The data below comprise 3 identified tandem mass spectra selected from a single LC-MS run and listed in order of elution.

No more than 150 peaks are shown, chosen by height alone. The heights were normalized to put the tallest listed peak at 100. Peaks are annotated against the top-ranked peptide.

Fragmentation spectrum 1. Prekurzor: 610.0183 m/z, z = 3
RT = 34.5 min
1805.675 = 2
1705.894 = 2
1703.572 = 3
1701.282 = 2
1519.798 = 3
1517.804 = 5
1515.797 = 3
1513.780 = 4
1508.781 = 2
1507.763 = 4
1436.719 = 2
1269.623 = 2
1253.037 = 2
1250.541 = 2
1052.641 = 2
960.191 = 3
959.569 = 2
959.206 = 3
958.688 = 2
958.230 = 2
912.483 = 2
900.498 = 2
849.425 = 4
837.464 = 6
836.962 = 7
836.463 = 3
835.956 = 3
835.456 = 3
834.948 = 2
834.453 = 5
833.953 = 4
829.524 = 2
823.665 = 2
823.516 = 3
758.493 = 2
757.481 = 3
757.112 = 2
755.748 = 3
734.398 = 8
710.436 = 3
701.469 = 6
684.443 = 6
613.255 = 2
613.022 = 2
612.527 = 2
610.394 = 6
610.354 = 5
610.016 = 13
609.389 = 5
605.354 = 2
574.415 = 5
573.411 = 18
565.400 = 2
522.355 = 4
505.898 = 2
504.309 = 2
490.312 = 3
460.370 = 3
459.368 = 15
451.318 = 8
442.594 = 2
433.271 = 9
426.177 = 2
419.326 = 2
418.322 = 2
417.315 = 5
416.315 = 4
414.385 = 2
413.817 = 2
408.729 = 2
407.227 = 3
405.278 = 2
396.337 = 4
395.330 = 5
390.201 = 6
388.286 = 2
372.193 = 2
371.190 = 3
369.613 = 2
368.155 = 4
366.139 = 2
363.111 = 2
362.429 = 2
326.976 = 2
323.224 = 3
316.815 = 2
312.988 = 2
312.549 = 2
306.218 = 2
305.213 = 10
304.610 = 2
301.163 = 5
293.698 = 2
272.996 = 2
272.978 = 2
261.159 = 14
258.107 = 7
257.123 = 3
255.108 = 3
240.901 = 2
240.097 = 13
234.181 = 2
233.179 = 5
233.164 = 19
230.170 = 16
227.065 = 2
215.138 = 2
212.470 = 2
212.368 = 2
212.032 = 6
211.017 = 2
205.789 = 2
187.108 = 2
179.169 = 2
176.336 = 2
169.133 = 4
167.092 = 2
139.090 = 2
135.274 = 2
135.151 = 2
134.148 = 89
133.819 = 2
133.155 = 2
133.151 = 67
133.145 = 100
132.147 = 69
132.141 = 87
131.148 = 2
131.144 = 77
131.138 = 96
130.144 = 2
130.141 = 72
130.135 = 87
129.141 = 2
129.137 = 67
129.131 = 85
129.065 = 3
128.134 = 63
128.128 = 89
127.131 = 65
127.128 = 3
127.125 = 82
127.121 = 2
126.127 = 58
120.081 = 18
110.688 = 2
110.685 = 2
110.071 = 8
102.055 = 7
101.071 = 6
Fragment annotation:
- 451.318: y1 +K[TMTpro]
- 522.355: y2 +A
- 710.436: y4 +TS
- 823.516: y5 +L
- 490.312: y6^2 +R
- 433.271: b1 +[TMTpro]-Q
- 504.309: b2 +A
- 605.354: b3 +T
- 734.398: b4 +E
- 849.425: b5 +D
- 405.278: a1
- 610.016: precursor^3
- 101.071: Q immonium
- 102.055: E immonium
- 305.213: tag ion
- 126.127: reporter
- 127.121: reporter
- 127.125: reporter
- 127.128: reporter
- 127.131: reporter
- 128.128: reporter
- 128.134: reporter
- 129.131: reporter
- 129.137: reporter
- 129.141: reporter
- 130.135: reporter
- 130.141: reporter
- 130.144: reporter
- 131.138: reporter
- 131.144: reporter
- 131.148: reporter
- 132.141: reporter
- 132.147: reporter
- 133.145: reporter
- 133.151: reporter
- 133.155: reporter
- 134.148: reporter
- 135.151: reporter
- 306.218: tag ion M+1
- 610.354: precursor^3 M+1
Leading candidate: [TMTpro]-QATEDRLTSAK[TMTpro]
Confidence: 90%
Chemical formula: C65[13C]14H136N18[15N]4O26 | Matched intensity: 77% | Order taken from the database: T8-S9

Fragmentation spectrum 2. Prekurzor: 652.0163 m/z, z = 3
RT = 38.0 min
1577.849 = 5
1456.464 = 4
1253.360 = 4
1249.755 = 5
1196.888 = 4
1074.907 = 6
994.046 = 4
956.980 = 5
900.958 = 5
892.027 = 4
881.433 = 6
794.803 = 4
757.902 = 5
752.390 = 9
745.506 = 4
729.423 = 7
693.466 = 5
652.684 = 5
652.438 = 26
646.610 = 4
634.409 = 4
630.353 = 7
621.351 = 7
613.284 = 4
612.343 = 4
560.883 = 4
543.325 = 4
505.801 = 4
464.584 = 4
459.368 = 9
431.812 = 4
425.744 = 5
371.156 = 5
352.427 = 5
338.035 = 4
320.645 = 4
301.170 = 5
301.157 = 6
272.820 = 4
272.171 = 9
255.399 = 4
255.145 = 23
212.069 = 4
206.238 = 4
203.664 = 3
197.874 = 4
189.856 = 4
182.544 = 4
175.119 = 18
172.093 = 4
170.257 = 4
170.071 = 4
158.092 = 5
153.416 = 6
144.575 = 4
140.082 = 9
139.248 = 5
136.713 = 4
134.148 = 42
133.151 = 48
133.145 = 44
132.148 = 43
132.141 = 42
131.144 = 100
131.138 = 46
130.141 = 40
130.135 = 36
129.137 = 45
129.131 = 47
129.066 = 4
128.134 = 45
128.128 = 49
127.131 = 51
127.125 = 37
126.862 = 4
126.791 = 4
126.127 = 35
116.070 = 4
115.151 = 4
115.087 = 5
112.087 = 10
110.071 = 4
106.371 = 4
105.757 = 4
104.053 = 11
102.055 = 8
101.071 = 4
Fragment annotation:
- 175.119: y1 +R
- 272.171: y2 +P
- 543.325: y5 +ASL
- 630.353: y6 +S
- 729.423: y7 +V
- 621.351: b3 +[TMTpro]-STQ
- 752.390: b4 +M
- 881.433: b5 +E
- 158.092: y1-NH3
- 255.145: y2-NH3
- 612.343: y6-H2O
- 101.071: Q immonium
- 102.055: E immonium
- 104.053: M immonium
- 112.087: R-NH3 immonium
- 126.127: reporter
- 127.125: reporter
- 127.131: reporter
- 128.128: reporter
- 128.134: reporter
- 129.131: reporter
- 129.137: reporter
- 130.135: reporter
- 130.141: reporter
- 131.138: reporter
- 131.144: reporter
- 132.141: reporter
- 132.148: reporter
- 133.145: reporter
- 133.151: reporter
- 134.148: reporter
Leading candidate: [TMTpro]-STQMESTRVSASLPR
Confidence: 99%
Chemical formula: C74[13C]7H141N23[15N]2O28S | Matched intensity: 76% | Protein match: LIM domain only protein 7 (LMO7, Q8WWI1) | Location: 884-898 | Taxon: Homo sapiens | Order taken from the database: S1-Q3, S6-R8, A11-L13

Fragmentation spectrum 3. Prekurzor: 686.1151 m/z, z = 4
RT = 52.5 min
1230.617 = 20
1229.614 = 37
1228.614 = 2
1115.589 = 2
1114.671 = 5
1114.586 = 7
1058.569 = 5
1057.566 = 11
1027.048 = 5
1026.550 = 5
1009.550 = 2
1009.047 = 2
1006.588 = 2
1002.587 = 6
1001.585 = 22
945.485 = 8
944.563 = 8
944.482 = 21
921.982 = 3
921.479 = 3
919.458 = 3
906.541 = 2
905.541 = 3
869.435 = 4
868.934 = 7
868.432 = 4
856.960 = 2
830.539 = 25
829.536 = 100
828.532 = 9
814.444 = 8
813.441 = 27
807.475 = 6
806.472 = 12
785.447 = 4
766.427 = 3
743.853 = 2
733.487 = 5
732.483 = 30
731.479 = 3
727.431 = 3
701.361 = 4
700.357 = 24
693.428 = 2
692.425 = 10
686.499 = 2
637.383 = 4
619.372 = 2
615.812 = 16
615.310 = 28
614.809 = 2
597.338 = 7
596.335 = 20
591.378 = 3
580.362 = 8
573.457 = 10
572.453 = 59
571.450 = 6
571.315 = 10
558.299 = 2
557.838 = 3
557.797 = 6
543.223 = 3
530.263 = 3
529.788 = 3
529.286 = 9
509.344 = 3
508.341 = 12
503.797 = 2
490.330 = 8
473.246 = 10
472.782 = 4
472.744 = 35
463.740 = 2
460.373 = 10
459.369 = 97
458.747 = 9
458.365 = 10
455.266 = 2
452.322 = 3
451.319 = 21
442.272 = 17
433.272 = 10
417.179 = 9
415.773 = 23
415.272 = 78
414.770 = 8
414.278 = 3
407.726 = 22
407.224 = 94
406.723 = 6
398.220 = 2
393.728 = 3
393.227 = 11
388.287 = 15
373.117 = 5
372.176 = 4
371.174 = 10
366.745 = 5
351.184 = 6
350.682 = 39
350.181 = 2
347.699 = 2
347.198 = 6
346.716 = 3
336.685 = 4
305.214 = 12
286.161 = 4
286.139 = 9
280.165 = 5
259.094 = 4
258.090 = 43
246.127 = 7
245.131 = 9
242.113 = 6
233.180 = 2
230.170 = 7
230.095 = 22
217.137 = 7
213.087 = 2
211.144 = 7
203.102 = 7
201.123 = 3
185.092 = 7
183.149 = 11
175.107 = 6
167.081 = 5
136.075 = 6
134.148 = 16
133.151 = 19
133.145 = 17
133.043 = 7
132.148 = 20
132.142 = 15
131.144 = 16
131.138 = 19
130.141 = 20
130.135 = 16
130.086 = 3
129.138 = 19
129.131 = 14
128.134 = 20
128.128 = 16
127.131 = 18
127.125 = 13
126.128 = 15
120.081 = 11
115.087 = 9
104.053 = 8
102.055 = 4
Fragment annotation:
- 451.319: y1 +K[TMTpro]
- 508.341: y2 +G
- 637.383: y3 +E
- 766.427: y4 +E
- 868.432: y12^2
- 433.272: b1 +[TMTpro]-Q
- 596.335: b2 +Y
- 806.472: b4 +PL
- 905.541: b5 +V
- 1006.588: b6 +T
- 490.330: y2-H2O
- 619.372: y3-H2O
- 102.055: E immonium
- 104.053: M immonium
- 136.075: Y immonium
- 305.214: tag ion
- 126.128: reporter
- 127.125: reporter
- 127.131: reporter
- 128.128: reporter
- 128.134: reporter
- 129.131: reporter
- 129.138: reporter
- 130.135: reporter
- 130.141: reporter
- 131.138: reporter
- 131.144: reporter
- 132.142: reporter
- 132.148: reporter
- 133.145: reporter
- 133.151: reporter
- 134.148: reporter
- 452.322: y1 M+1
- 509.344: y2 M+1
- 597.338: b2 M+1
- 807.475: b4 M+1
- 868.934: y12^2 M+1
- 869.435: y12^2 M+2
- 906.541: b5 M+1
Leading candidate: [TMTpro]-QYPLVTPNEERNVMEEGK[TMTpro]
Confidence: 90%
Chemical formula: C107[13C]14H195N27[15N]4O38S | Matched intensity: 24% | Protein match: Coatomer subunit beta' (COPB2, P35606) | Location: 823-840 | Taxon: Homo sapiens | Order taken from the database: P3-L4, P7-M14

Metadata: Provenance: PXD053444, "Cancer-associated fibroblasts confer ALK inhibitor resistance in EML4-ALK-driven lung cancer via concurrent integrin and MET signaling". The sample comes from Homo sapiens. The study asks how cancer-associated fibroblasts make EML4-ALK-driven non-small cell lung cancer cells resistant to ALK kinase inhibitors. Cell-type-specific labelling with amino acid precursors (CTAP) was combined with TMTpro 16-plex expression proteomics to compare cancer cells in monoculture and in coculture with fibroblasts, treated with vehicle (DMSO) or an ALK inhibitor, with 4 replicates each. All runs here are high-pH fractions of one multiplexed pool. Recorded for this sample: run type: fraction series; extract: whole proteome (no phospho-enrichment); tmt channels: vehicle (DMSO) or ALK inhibitor (AL1), monoculture or coculture with fibroblasts, 4 replicates each; fraction: 11. Proteins were cut into peptides with trypsin. Spectra were acquired by HCD fragmentation; the instrument was Q Exactive.